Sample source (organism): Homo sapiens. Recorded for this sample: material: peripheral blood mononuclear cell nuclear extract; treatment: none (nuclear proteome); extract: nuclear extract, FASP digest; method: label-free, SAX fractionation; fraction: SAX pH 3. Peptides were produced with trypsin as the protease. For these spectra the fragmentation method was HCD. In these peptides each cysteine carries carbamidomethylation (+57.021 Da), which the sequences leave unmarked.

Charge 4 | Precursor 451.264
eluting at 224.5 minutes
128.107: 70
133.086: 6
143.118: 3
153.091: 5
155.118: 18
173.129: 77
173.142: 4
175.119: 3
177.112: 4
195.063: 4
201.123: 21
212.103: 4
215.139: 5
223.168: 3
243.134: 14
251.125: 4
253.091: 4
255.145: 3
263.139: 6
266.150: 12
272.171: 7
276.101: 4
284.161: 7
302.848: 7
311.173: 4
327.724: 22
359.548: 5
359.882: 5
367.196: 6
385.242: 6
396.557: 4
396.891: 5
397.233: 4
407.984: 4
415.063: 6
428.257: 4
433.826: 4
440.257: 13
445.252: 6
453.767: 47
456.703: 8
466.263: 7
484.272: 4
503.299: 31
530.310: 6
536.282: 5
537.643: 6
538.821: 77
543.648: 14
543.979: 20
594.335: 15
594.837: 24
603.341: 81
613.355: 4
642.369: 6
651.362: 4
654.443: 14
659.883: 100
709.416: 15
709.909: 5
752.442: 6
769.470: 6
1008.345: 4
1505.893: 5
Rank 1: [Acetyl]-LQTVLEAVHDLLRPR [very high, 99%]
Chemical formula: C80H136N24O23; Calculated monoisotopic mass: 1801.0210 Da; Intensity explained: 78%; Protein: Beta-parvin (PARVB, Q9HBI1); Measured neutral mass: 1801.027 Da; Order not shown by the fragments: L1-Q2, L11-R13
Annotated peaks:
- 128.107: a_1
- 173.129: internal TV-CO
- 175.119: y_1
- 201.123: internal TV
- 215.139: internal LE-CO
- 243.134: internal LE
- 253.091: internal HD
- 255.145: y_2-NH3
- 266.150: b_2-H2O
- 272.171: y_2
- 284.161: b_2
- 302.848: y_7^3
- 327.724: y_5^2
- 359.548: y_9^3
- 359.882: y_9^3 iso1
- 367.196: b_3-H2O
- 385.242: y_6^2
- 440.257: y_11^3
- 445.252: y_7-NH3^2
- 453.767: y_7^2
- 466.263: b_4-H2O
- 484.272: b_4
- 503.299: y_8^2
- 530.310: y_9-NH3^2
- 538.821: y_9^2
- 594.335: y_10-H2O^2
- 603.341: y_10^2
- 651.362: y_11-NH3^2
- 654.443: y_5
- 659.883: y_11^2
- 709.416: y_12^2
- 752.442: y_6-NH3
- 769.470: y_6